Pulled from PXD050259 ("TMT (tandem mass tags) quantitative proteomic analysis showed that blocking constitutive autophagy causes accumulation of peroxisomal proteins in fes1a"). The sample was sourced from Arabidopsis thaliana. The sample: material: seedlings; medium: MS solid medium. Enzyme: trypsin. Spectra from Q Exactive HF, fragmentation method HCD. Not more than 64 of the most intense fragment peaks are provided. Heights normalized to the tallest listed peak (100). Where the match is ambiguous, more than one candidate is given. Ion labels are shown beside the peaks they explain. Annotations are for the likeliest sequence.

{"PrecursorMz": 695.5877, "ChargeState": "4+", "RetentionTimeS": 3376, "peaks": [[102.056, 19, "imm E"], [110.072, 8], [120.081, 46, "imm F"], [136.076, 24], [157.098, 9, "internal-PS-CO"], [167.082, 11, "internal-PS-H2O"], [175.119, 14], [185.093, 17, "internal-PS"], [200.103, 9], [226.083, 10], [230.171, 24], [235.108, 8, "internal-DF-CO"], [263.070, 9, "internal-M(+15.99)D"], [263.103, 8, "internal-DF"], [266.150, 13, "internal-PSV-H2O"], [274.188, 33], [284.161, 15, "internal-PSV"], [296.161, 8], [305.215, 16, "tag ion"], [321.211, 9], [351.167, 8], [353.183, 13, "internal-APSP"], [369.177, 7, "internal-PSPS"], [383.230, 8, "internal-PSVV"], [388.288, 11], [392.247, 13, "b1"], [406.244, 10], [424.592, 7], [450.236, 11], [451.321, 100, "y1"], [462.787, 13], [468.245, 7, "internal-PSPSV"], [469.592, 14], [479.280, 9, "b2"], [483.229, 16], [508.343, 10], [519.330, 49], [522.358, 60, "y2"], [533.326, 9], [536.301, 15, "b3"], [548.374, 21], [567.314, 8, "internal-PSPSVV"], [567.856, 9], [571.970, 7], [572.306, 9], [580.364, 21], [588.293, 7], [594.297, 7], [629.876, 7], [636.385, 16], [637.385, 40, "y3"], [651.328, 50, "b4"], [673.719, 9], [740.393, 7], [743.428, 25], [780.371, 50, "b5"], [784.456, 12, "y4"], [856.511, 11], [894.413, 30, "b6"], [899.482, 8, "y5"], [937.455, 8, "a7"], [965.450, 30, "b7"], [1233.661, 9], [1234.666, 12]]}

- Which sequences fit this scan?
  (+304.21)-SSGDENAPSPSVVM(+15.99)DSDFDAK(+304.21) [99%]

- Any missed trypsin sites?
  None present.

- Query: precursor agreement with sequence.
  The error is +2.4 ppm, given a calculated m/z of 695.5861.